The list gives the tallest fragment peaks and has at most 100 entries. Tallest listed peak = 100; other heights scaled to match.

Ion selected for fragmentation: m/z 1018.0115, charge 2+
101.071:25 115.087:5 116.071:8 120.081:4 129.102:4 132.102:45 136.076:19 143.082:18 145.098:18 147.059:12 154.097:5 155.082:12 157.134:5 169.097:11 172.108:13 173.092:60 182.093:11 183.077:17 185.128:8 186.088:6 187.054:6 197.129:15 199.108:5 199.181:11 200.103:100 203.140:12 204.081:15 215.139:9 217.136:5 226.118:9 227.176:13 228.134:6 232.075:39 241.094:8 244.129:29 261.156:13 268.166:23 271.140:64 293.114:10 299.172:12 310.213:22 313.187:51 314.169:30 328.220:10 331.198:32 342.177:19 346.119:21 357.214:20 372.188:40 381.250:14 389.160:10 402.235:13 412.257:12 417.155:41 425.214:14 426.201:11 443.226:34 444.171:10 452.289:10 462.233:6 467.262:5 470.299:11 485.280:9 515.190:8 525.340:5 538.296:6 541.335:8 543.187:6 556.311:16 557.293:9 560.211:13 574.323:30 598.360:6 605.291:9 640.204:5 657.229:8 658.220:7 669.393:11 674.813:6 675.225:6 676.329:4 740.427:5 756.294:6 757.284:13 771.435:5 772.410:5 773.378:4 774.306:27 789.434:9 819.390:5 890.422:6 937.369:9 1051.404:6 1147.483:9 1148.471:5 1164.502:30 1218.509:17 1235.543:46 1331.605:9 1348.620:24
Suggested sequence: GC[+71.0371]NAE[+14.0157]DVYNLALITAAQAL
Match probability: 40%
Measured neutral mass: 2034.008 Da
What each peak is:
y1: 132.102
y2: 203.140
y3: 331.198
y4: 402.235
y6: 574.323
b2: 232.075
b3: 346.119
b4: 417.155
b5: 560.211
b7: 774.306
b8: 937.369
b10: 1164.502
b11: 1235.543
b12: 1348.620
y2-H2O: 185.128
y3-H2O: 313.187
y3-NH3: 314.169
y6-H2O: 556.311
y6-NH3: 557.293
y7-H2O: 669.393
b5-NH3: 543.187
b6-H2O: 657.229
b6-NH3: 658.220
b7-H2O: 756.294
b7-NH3: 757.284
b10-NH3: 1147.483
b11-NH3: 1218.509
b12-NH3: 1331.605
a2: 204.081
a4: 389.160
int. TAA-H2O: 226.118
int. TAA: 244.129
int. AAQ: 271.140
int. NLA: 299.172
int. AAQA: 342.177
int. ITAA: 357.214
int. TAAQ: 372.188
int. NLAL: 412.257
int. NAE[+14.0157]D: 444.171
int. YNLA: 462.233
imm(Q): 101.071
imm(Y): 136.076

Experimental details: Derived from Bacillus subtilis subsp. subtilis str. 168. The sample: strain: 168. The peptides come from proteins digested with trypsin. Source instrument: Q Exactive.